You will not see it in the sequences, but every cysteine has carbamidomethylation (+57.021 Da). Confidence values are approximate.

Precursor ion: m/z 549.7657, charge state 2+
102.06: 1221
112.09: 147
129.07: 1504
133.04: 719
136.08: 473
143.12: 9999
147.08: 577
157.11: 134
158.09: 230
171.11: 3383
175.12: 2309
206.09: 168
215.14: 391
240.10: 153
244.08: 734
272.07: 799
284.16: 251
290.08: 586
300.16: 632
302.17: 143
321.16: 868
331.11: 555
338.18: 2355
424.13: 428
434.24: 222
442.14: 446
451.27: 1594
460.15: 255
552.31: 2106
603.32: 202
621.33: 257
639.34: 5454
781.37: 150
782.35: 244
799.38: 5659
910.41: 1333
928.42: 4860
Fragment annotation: 175.12 y1 +R | 338.18 y2 +Y | 451.27 y3 +L | 552.31 y4 +T | 639.34 y5 +S | 799.38 y6 +C | 928.42 y7 +E | 171.11 b2 +GL | 300.16 b3 +E | 157.11 y1-18 | 158.09 y1-17 | 321.16 y2-17 | 434.24 y3-17 | 621.33 y5-18 | 781.37 y6-18 | 782.35 y6-17 | 910.41 y7-18 | 143.12 a2 | 215.14 int(TL) | 272.07 int(EC-18) | 284.16 int(STL-18) | 290.08 int(EC) | 302.17 int(STL) | 102.06 immonium E | 112.09 immonium R-17 | 133.04 immonium C(cam) | 136.08 immonium Y
Top hit: GLECSTLYR [99%]
Mods: only the fixed ones | Calculated monoisotopic mass: 1097.5175 Da | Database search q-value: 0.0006 | Precursor neutral mass: 1097.517 Da | Residues whose order the peaks leave open: G1-L2

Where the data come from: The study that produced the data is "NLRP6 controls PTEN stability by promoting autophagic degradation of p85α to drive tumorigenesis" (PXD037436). Sample organism: Homo sapiens. Experimental condition: treatment: Flag-p85α plasmid transfection; extract: anti-Flag immunoprecipitation, SDS-PAGE in-gel digest. The proteins were cleaved with trypsin. Fragmentation was carried out by HCD, with Q Exactive as the instrument.